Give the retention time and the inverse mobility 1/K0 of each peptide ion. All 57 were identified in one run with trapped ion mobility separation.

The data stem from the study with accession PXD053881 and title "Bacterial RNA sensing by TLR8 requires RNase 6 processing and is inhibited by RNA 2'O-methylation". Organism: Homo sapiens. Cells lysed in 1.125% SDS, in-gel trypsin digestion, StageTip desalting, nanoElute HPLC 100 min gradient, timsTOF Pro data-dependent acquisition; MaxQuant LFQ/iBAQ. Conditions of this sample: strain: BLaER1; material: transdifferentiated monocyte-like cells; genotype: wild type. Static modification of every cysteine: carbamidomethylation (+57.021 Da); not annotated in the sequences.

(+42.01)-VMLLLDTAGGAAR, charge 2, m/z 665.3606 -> 1/K0 0.986, RT 47.2 min
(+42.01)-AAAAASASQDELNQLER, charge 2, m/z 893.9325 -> 1/K0 1.162, RT 69.9 min
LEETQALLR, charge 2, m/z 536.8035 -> 1/K0 0.861, RT 34.4 min
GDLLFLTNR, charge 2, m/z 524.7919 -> 1/K0 0.867, RT 65.4 min
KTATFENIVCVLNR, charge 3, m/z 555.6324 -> 1/K0 0.773, RT 66.8 min
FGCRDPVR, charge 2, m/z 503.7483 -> 1/K0 0.847, RT 8.1 min
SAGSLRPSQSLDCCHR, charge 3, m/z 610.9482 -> 1/K0 0.867, RT 11.6 min
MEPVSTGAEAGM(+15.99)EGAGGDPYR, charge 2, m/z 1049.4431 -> 1/K0 1.161, RT 45.9 min
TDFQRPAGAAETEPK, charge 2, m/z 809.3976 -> 1/K0 1.028, RT 16.1 min
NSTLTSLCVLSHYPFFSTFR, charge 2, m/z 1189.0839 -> 1/K0 1.385, RT 87.4 min
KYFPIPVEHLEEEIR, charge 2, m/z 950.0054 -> 1/K0 1.142, RT 67.3 min
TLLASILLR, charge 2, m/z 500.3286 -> 1/K0 0.864, RT 79.9 min
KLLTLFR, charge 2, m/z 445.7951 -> 1/K0 0.814, RT 42.9 min
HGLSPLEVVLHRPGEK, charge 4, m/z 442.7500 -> 1/K0 0.734, RT 46.2 min
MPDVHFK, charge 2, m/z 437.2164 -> 1/K0 0.785, RT 23.0 min
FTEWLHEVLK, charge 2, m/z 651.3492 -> 1/K0 0.945, RT 67.0 min
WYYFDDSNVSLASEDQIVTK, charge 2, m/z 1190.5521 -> 1/K0 1.289, RT 79.7 min
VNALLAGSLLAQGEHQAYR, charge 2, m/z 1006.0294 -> 1/K0 1.256, RT 67.2 min
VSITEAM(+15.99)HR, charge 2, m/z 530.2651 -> 1/K0 0.869, RT 8.7 min
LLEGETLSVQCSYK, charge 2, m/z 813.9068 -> 1/K0 1.021, RT 50.6 min
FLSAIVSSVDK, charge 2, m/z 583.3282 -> 1/K0 0.907, RT 59.2 min
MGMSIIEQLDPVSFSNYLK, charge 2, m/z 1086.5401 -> 1/K0 1.232, RT 91.4 min
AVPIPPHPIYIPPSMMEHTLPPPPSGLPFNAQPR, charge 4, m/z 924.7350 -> 1/K0 0.926, RT 84.1 min
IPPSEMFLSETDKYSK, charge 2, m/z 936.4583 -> 1/K0 1.160, RT 58.1 min
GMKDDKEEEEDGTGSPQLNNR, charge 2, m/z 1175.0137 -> 1/K0 1.195, RT 10.5 min
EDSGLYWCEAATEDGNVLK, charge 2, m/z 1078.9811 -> 1/K0 1.203, RT 71.5 min
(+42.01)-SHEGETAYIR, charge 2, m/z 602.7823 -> 1/K0 0.902, RT 14.5 min
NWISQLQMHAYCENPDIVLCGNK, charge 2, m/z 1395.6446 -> 1/K0 1.398, RT 79.7 min
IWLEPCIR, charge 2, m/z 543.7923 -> 1/K0 0.899, RT 61.7 min
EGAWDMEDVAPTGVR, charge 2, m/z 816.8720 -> 1/K0 1.036, RT 63.0 min
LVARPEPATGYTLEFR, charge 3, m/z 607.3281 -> 1/K0 0.850, RT 53.4 min
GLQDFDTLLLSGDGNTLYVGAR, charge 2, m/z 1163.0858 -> 1/K0 1.266, RT 88.0 min
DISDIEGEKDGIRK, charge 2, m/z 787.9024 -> 1/K0 1.007, RT 23.1 min
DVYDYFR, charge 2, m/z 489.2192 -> 1/K0 0.814, RT 58.1 min
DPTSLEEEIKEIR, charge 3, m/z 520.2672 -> 1/K0 0.829, RT 64.4 min
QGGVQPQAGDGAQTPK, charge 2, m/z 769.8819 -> 1/K0 0.991, RT 9.6 min
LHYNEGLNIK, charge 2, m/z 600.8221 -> 1/K0 0.947, RT 19.7 min
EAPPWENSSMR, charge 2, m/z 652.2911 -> 1/K0 0.915, RT 36.6 min
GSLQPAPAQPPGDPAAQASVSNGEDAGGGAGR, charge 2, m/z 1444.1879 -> 1/K0 1.322, RT 42.1 min
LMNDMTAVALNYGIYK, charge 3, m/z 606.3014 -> 1/K0 0.910, RT 77.7 min
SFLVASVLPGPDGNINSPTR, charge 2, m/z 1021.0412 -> 1/K0 1.165, RT 77.4 min
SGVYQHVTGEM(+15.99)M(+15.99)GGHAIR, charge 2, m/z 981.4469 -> 1/K0 1.113, RT 13.7 min
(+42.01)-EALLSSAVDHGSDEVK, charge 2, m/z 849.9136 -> 1/K0 1.124, RT 48.9 min
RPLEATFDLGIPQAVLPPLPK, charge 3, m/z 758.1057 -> 1/K0 0.914, RT 86.1 min
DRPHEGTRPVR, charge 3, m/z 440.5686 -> 1/K0 0.785, RT 2.7 min
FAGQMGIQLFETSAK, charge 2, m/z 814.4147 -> 1/K0 1.059, RT 74.3 min
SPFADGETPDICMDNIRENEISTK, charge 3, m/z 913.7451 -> 1/K0 0.980, RT 65.9 min
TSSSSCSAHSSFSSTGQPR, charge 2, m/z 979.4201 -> 1/K0 1.131, RT 7.7 min
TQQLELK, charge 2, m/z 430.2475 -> 1/K0 0.779, RT 13.6 min
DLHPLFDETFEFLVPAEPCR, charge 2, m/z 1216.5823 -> 1/K0 1.305, RT 91.1 min
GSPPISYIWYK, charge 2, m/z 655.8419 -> 1/K0 0.896, RT 69.0 min
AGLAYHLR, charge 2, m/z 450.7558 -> 1/K0 0.829, RT 18.1 min
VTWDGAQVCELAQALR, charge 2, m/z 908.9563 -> 1/K0 1.101, RT 81.3 min
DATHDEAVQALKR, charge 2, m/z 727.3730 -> 1/K0 1.039, RT 14.6 min
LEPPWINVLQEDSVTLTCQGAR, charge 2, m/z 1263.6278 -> 1/K0 1.323, RT 88.6 min
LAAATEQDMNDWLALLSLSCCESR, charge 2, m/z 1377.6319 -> 1/K0 1.375, RT 92.6 min
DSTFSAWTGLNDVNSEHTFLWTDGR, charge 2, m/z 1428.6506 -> 1/K0 1.385, RT 86.0 min